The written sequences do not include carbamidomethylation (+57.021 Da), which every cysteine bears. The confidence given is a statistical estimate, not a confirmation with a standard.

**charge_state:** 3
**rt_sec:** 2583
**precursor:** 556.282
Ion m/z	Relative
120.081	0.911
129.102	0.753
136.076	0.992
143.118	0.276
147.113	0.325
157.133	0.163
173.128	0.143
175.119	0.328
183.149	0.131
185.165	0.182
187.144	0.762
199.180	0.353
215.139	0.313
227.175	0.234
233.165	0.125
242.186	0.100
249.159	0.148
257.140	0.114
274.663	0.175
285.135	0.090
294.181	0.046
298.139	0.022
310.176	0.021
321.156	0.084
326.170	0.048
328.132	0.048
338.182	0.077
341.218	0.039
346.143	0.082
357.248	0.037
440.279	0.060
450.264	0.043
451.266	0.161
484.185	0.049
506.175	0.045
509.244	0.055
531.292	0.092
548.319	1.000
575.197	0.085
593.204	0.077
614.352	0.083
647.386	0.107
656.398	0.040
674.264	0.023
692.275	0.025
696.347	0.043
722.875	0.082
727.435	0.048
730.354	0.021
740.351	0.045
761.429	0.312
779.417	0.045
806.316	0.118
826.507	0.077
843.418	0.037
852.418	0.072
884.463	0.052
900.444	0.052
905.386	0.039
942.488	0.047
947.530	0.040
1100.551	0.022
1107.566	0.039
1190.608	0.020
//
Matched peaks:
y1+	175.119
y2+	338.182
y3+	451.266
y4+	548.319
y4++	274.663
y5+	647.386
y6+	761.429
y8+	947.530
y9+	1107.566
b2+	215.139
y2-NH3+	321.156
y4-NH3+	531.292
b3-H2O+	294.181
a2+	187.144
int. PTM(+15.99)-H2O	328.132
int. PTM(+15.99)	346.143
int. PTM(+15.99)C	506.175
int. PTM(+15.99)CS	593.204
int. PTM(+15.99)CSV	692.275
immonium Y	136.076
ID: TLPTM(+15.99)CSVNVPLYR
Match probability: 0.99
Other possibilities: n/a
PTMs: oxidation on M5; Formula: C72H119N19O22S2; Intensity explained: 47%; Order taken from the database: T1-L2, P3-M5, S7-V8

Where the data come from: Proteolytic enzyme: trypsin. Spectra were acquired on Q Exactive HF.